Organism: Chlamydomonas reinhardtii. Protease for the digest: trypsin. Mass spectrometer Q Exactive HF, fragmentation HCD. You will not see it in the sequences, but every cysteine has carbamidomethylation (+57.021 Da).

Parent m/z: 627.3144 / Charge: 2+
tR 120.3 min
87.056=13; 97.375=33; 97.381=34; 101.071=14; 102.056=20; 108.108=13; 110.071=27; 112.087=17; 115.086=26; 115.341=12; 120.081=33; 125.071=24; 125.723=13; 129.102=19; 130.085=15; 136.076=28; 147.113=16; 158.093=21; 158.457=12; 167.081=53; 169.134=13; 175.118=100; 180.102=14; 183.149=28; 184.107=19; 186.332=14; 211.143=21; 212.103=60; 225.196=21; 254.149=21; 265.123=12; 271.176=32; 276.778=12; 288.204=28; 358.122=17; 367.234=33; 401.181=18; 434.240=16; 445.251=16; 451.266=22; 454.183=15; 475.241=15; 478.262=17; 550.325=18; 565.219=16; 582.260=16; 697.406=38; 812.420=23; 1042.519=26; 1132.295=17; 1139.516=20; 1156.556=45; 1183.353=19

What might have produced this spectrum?
PNTEDFVYLR (0.99)

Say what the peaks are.
y1 (175.118); b2 (212.103); y9 (1156.556); y5 (697.406); imm. F (120.081); y2-NH3 (271.176); imm. Y (136.076); y2 (288.204); y8 (1042.519); y6 (812.420); y3 (451.266); y1-NH3 (158.093); y9-NH3 (1139.516); imm. E (102.056); a2 (184.107); y4 (550.325); imm. R-NH3 (112.087); y3-NH3 (434.240); imm. N (87.056)

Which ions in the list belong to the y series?
y1, y2, y3, y4, y5, y6, y8 and y9.